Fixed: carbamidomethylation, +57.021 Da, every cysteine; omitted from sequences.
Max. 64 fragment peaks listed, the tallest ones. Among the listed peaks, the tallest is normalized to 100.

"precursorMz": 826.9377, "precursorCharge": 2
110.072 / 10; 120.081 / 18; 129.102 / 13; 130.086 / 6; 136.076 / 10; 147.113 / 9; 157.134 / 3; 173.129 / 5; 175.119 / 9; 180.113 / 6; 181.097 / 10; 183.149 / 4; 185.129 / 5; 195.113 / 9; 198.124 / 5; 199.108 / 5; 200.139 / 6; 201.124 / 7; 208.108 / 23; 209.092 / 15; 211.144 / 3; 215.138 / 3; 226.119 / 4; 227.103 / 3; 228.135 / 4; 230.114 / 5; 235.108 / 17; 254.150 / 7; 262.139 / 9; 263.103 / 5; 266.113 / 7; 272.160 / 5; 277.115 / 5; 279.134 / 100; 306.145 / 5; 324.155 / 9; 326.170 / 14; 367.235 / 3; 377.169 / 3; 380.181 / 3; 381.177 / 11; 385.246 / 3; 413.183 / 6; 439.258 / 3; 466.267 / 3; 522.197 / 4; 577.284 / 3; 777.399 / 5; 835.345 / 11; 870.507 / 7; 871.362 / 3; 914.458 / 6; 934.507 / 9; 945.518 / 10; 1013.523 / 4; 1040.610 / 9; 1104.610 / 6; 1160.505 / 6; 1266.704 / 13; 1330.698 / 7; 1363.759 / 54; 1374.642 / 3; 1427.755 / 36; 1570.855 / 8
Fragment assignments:
y13-CH4SO+: 1363.759
y13+: 1427.755
b2-H2O+: 208.108
b2-NH3+: 209.092
y12-CH4SO+: 1266.704
y1+: 175.119
y10-CH4SO+: 1040.610
y8+: 934.507
y12+: 1330.698
y8-CH4SO+: 870.507
y10+: 1104.610
b3-NH3+: 306.145
a2+: 198.124
b2+: 226.119
Candidates, best first: {"QPPPEGLGSLIEM[Oxidation]LR": "90%"}
Formula: C72H121N19O23S; Monoisotopic mass: 1651.8603 Da; Intensity explained: 32%; Bond coverage: 5 of 14; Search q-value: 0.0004; Observed mass: 1651.861 Da

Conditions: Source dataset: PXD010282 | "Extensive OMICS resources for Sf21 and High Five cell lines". Species listed for the study: Spodoptera frugiperda and Trichoplusia ni. Recorded for this sample: strain: Sf21; material: cells; extract: tryptic peptides, high pH reversed-phase prefractionated; method: MaxQuant Andromeda peak list, HCD FTMS. Cleaved with trypsin. Peaks come from MaxQuant's processed lists, in which most multiply charged fragments are given as 1+.